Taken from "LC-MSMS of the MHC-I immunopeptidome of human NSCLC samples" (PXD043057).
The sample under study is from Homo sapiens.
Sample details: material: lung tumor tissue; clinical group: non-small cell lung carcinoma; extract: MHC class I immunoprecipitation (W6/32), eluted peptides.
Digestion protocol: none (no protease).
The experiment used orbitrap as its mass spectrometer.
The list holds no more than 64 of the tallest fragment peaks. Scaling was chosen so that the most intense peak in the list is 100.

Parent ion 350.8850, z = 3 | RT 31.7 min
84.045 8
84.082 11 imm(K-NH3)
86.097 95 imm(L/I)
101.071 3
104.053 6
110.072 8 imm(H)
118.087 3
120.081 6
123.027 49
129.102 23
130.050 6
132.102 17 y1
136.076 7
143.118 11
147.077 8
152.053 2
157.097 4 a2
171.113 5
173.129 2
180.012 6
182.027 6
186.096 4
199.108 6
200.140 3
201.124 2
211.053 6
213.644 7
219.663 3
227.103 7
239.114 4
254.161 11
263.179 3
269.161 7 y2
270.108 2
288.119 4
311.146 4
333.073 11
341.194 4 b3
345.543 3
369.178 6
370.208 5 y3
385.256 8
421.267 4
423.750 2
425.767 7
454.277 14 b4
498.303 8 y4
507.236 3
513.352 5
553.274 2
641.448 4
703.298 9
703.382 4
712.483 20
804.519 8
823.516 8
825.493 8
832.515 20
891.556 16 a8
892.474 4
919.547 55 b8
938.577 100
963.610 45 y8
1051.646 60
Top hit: SPRIVKTHL
Reliability: 99%
Molecular formula: C47H83N15O12 | Error: -1.3 ppm | Backbone bonds with an ion: 7 of 8 | Neutral mass: 1049.633 Da | Order not fixed by the main ion series: P2-R3